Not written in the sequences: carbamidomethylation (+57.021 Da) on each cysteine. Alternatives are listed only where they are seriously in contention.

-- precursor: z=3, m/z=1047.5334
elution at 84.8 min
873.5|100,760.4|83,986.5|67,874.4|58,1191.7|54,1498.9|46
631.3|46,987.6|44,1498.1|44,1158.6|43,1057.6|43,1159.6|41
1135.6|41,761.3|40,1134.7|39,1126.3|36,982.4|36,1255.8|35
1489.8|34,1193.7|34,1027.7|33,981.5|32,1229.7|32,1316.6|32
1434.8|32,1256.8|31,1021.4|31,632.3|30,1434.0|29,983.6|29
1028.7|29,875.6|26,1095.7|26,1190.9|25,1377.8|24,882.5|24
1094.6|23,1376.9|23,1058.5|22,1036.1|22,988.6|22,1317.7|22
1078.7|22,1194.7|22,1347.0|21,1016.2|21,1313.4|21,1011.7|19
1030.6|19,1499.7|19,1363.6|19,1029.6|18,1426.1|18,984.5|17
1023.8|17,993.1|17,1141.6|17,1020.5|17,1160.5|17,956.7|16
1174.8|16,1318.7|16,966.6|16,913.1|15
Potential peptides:
1. VNSLTHMVVIVDENSGESATALLEDQLQK, 99%
Modified residues: none; Chemical formula: C133H222N36O49S; Monoisotopic mass: 3139.5707 Da; Precursor mass error: +2.4 ppm; Explained intensity: 50%; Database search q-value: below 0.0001; Order not shown by the fragments: V1-V8, D12-E17, Q26-L27
Fragment annotation: 873.5 y7 | 760.4 y6 | 986.5 y8 | 874.4 y7+i | 631.3 y5 | 987.6 y8+i | 1498.1 b28^2 | 1158.6 y10 | 1057.6 y9 | 761.3 y6+i | 1134.7 b22^2 | 1255.8 b24^2 | 1193.7 b11 | 981.5 b9 | 1229.7 y11 | 1316.6 y12 | 1434.0 b27^2 | 882.5 b8 | 1094.6 b10 | 1058.5 y9+i | 1317.7 y12+i | 1194.7 b11+i | 1313.4 b25^2 | 1141.6 y10-NH3 | 956.7 b18^2 | 913.1 b17^2

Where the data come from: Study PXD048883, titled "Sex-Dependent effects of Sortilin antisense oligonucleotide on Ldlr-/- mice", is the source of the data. Taxon: Mus musculus. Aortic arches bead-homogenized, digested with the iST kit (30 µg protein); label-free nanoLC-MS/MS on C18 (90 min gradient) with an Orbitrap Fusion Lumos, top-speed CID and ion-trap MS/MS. Sample details: material: aortic arch; genotype: Ldlr knockout; medium: high-fat diet; time: 15 weeks of treatment; treatment: control antisense oligonucleotide (ASO-CT). The peptides come from proteins digested with trypsin. Fragmentation was carried out by CID, with Orbitrap Fusion Lumos as the instrument. Fragment masses are of low resolution, good to about 0.5 m/z.